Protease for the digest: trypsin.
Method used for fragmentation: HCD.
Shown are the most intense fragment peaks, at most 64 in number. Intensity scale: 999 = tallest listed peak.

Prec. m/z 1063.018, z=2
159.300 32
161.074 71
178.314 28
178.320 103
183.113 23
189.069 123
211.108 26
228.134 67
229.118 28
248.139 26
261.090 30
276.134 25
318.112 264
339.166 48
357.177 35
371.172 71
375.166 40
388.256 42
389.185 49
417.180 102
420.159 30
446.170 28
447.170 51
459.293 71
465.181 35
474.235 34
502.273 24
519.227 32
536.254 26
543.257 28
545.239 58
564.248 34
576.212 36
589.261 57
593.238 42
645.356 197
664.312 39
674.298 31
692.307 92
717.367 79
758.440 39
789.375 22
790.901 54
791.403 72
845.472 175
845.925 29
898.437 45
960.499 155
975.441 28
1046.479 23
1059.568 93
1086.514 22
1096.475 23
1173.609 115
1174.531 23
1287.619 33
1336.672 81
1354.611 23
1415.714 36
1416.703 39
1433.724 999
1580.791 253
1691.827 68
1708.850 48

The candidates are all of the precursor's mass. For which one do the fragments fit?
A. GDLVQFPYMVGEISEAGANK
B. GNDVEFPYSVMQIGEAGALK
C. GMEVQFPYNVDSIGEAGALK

Final answer: C, GMEVQFPYNVDSIGEAGALK. Matched ions (b and y): 0 for A, 4 for B and 19 for C.

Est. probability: 0.99
Fragment annotation:
388.256 → y4
459.293 → y5
645.356 → y7
758.440 → y8
845.472 → y9
960.499 → y10
1059.568 → y11
1173.609 → y12
1336.672 → y13
1433.724 → y14
717.367 → y14(2+)
1580.791 → y15
790.901 → y15(2+)
1708.850 → y16
189.069 → b2
318.112 → b3
417.180 → b4
545.239 → b5
692.307 → b6
1415.714 → y14-H2O
1416.703 → y14-NH3
1691.827 → y16-NH3
845.925 → y16-H2O(2+)
674.298 → b6-H2O
161.074 → a2
389.185 → a4
664.312 → a6
211.108 → int EV-H2O
228.134 → int VQ
229.118 → int EV
248.139 → int QF-CO
261.090 → int ME
276.134 → int QF
339.166 → int EVQ-H2O
357.177 → int EVQ
375.166 → int PYN
474.235 → int PYNV
536.254 → int QFPY
589.261 → int PYNVD
791.403 → y15(2+)+i